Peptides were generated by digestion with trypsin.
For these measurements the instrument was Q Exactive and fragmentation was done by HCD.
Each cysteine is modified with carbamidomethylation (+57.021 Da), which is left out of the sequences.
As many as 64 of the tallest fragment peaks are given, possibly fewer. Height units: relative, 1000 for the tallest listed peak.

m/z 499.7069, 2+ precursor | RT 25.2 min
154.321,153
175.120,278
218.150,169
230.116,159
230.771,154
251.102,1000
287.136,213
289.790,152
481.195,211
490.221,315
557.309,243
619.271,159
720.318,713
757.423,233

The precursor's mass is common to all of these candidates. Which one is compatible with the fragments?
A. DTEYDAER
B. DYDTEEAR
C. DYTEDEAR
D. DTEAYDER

Answer: C
The b and y ion matches total 2 for A, 2 for B, 4 for C and 1 for D.

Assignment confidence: firm
Matched peaks: 175.120 [y1], 251.102 [a2], 490.221 [y4], 619.271 [y5], 720.318 [y6]